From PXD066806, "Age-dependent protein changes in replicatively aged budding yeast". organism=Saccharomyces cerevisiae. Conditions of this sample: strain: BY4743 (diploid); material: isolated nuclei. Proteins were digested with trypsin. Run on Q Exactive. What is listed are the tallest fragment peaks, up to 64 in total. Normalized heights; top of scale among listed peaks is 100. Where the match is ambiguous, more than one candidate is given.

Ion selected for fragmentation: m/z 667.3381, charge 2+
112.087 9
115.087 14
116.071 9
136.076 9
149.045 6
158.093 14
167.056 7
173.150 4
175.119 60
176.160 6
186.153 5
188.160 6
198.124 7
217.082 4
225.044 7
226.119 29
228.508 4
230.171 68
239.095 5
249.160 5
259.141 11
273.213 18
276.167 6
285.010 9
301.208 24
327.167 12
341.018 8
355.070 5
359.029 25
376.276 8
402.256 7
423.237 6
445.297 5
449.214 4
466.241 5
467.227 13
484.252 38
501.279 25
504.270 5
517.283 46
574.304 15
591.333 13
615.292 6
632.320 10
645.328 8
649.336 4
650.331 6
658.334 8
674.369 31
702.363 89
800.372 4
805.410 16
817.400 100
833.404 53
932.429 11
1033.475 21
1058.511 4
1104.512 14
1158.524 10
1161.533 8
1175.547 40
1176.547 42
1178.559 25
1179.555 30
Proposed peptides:
1. (+229.16)-ATDGQMPQTR [confident]
Mods: a TMT 6/10/11-plex tag on the N-terminus; Molecular formula: C51[13C]4H93N16[15N]O19S; Calculated monoisotopic mass: 1332.6659 Da; Precursor error: -3.2 ppm; Explained intensity: 66%; Cleavages seen: 8 of 9; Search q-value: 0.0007; From protein: Elongation factor Tu, mitochondrial (TUF1, P02992); Location: 144-153; Observed mass: 1332.662 Da
Fragment matches: 112.087: immonium R-NH3, 158.093: y1-NH3, 175.119: y1, 198.124: int. PQ-CO, 217.082: int. TD, 226.119: int. PQ, 230.171: whole tag, 259.141: y2-NH3, 273.213: a1, 276.167: y2, 301.208: b1, 327.167: int. PQT, 402.256: b2, 484.252: y4-NH3, 501.279: y4, 517.283: b3, 574.304: b4, 615.292: y5-NH3, 632.320: y5, 658.334: prec-H2O 2+, 674.369: a5, 702.363: b5, 800.372: y7-NH3, 805.410: a6, 817.400: y7, 833.404: b6, 932.429: y8, 1033.475: y9, 1058.511: b8